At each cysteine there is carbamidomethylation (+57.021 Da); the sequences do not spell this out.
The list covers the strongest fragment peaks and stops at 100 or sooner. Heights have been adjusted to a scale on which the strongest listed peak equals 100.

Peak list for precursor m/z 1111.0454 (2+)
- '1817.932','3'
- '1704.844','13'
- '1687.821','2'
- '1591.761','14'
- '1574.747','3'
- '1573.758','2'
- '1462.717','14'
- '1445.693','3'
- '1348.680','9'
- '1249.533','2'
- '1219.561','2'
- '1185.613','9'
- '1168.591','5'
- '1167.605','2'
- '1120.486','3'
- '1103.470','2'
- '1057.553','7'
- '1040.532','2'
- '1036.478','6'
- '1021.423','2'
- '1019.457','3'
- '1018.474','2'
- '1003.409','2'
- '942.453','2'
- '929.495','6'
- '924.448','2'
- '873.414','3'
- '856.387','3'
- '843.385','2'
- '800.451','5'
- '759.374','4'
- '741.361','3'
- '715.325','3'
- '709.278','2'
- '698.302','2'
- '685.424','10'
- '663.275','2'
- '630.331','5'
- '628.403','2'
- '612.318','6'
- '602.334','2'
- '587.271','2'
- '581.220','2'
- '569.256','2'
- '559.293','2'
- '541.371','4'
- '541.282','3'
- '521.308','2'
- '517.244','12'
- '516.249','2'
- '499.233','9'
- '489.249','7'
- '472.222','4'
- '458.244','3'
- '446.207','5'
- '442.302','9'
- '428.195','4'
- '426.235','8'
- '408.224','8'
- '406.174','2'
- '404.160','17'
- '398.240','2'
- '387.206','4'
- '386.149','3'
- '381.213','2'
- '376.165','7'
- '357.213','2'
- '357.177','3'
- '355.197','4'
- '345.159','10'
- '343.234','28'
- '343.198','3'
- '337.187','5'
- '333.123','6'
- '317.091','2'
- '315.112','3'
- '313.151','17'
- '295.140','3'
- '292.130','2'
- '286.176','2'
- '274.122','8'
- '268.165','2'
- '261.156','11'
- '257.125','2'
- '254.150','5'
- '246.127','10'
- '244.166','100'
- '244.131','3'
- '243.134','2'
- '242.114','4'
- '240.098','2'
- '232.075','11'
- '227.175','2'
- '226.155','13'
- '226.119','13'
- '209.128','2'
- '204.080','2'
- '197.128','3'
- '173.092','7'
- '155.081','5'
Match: ATACILENYQQEDGSVVVPK (almost certain)
Modified residues: only the fixed ones; Elemental formula: C95H153N25O34S; Bonds covered: 17 of 19; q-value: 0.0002; From protein: Serine--tRNA ligase (serS, A3DI04); Position in protein: 391-410
Ions assigned: b2-H2O at 155.08 | b2 at 173.09 | VP internal at 197.13 | AC-CO internal at 204.08 | b3-H2O at 226.12 | y2-H2O at 226.16 | IL internal at 227.18 | AC internal at 232.08 | LE internal at 243.13 | b3 at 244.13 | y2 at 244.17 | CI-CO internal at 246.13 | QQ internal at 257.13 | SVV-H2O internal at 268.17 | CI internal at 274.12 | SVV internal at 286.18 | YQ internal at 292.13 | TAC-H2O internal at 315.11 | TAC internal at 333.12 | GSVV internal at 343.20 | y3 at 343.23 | ACI internal at 345.16 | LEN internal at 357.18 | a4 at 376.17 | b4-H2O at 386.15 | CIL internal at 387.21 | b4 at 404.16 | NYQ internal at 406.17 | y4 at 442.30 | TACI internal at 446.21 | ACIL internal at 458.24 | a5 at 489.25 | b5-H2O at 499.23 | CILE internal at 516.25 | b5 at 517.24 | y5 at 541.37 | a6 at 602.33 | b6-H2O at 612.32 | y6 at 628.40 | b6 at 630.33 | y7 at 685.42 | b7-H2O at 741.36 | b7 at 759.37 | y8 at 800.45 | b8-NH3 at 856.39 | b8 at 873.41 | y9 at 929.50 | b9-H2O at 1018.47 | b9-NH3 at 1019.46 | b9 at 1036.48 | y10-NH3 at 1040.53 | y10 at 1057.55 | y11-H2O at 1167.61 | y11-NH3 at 1168.59 | y11 at 1185.61 | y12 at 1348.68 | y13-NH3 at 1445.69 | y13 at 1462.72 | y14-H2O at 1573.76 | y14-NH3 at 1574.75 | y14 at 1591.76 | y15-NH3 at 1687.82 | y15 at 1704.84 | y16 at 1817.93

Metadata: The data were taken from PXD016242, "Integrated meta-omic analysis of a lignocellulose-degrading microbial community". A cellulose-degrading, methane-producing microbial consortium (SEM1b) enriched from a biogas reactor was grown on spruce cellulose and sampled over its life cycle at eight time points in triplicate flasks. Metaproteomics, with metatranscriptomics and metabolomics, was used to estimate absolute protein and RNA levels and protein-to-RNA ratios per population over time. Conditions of this sample: organism: SEM1b microbial consortium (Ruminiclostridium thermocellum, Coprothermobacter proteolyticus, Methanothermobacter thermautotrophicus and others); material: cells from culture; medium: spruce cellulose medium; time: 23 h. The digesting enzyme was trypsin. The mass spectrometer used was Q Exactive, with HCD as the fragmentation method.